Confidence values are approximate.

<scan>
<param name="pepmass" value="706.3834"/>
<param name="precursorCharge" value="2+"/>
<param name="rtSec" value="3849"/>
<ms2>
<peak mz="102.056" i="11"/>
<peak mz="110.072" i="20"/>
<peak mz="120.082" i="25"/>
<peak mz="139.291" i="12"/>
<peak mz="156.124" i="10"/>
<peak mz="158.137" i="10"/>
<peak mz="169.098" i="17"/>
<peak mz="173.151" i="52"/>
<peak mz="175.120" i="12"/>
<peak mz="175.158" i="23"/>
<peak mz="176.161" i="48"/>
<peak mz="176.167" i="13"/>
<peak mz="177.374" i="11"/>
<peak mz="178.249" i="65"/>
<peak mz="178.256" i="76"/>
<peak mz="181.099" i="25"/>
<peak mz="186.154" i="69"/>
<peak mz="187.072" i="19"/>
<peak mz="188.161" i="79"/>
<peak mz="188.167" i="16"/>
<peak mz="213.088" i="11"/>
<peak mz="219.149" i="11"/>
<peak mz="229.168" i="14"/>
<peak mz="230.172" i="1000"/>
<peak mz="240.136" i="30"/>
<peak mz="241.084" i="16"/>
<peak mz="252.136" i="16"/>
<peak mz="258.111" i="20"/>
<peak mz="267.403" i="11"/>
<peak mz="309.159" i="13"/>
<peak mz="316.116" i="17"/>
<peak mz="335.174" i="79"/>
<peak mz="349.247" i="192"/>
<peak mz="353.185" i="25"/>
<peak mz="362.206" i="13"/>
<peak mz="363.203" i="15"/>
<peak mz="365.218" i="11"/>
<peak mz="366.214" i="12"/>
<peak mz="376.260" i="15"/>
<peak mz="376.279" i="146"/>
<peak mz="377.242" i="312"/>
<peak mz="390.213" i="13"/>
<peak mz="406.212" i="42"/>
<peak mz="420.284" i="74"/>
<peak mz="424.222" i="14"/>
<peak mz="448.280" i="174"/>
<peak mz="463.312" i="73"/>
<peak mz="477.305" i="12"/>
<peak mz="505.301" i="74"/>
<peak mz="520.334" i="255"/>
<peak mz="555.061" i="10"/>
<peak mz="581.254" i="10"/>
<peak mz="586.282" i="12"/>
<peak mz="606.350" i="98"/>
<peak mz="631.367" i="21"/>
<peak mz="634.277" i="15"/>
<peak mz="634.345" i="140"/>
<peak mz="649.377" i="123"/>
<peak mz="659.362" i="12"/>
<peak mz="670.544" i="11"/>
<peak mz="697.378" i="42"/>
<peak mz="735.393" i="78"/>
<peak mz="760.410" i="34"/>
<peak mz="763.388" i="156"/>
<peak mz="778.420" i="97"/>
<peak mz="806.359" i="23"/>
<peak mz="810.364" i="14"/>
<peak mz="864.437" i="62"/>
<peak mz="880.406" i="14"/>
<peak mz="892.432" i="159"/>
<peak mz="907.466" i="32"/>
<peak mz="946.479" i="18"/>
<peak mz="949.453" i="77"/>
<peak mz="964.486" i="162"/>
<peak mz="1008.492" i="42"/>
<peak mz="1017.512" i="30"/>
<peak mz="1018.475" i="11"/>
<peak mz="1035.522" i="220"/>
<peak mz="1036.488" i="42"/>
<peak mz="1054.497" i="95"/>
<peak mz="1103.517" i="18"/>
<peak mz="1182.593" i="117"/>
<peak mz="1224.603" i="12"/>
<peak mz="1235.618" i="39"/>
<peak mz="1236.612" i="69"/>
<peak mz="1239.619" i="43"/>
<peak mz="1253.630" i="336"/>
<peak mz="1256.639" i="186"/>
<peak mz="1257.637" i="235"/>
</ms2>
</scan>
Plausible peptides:
1) [+229.1629]-FAGEEEGSK[+229.1629] (prob. 0.99)
Elemental formula: C56[13C]8H100N12[15N]2O21
Intensity explained: 65%
Backbone bonds with an ion: 8 of 8
From protein: aminodeoxychorismate synthase (Dhaf_4443, B8FVP6)
Protein positions: 266-274
Organism: Desulfitobacterium hafniense
Precursor neutral mass: 1410.752 Da
Annotation:
| m/z | ion |
|---|---|
| 102.056 | E immonium |
| 120.082 | F immonium |
| 187.072 | internal GE |
| 230.172 | intact tag |
| 258.111 | internal AGE |
| 316.116 | internal GEE |
| 349.247 | a1 |
| 376.279 | y1 |
| 377.242 | b1 |
| 420.284 | a2 |
| 448.280 | b2 |
| 463.312 | y2 |
| 477.305 | a3 |
| 505.301 | b3 |
| 520.334 | y3 |
| 606.350 | a4 |
| 631.367 | y4-H2O |
| 634.345 | b4 |
| 649.377 | y4 |
| 697.378 | prec-H2O++ |
| 735.393 | a5 |
| 760.410 | y5-H2O |
| 763.388 | b5 |
| 778.420 | y5 |
| 864.437 | a6 |
| 892.432 | b6 |
| 907.466 | y6 |
| 946.479 | y7-H2O |
| 949.453 | b7 |
| 964.486 | y7 |
| 1008.492 | a8 |
| 1017.512 | y8-H2O |
| 1018.475 | b8-H2O |
| 1035.522 | y8 |
| 1036.488 | b8 |

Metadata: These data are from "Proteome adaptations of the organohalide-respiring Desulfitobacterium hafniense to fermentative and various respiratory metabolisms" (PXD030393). Species of origin: Desulfitobacterium hafniense DCB-2. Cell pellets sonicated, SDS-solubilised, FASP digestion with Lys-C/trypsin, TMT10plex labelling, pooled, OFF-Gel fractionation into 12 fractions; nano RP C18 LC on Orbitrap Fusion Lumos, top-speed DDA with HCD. Proteolytic enzyme: trypsin. Peptides were fragmented with HCD and the spectra were recorded on Orbitrap Fusion Lumos.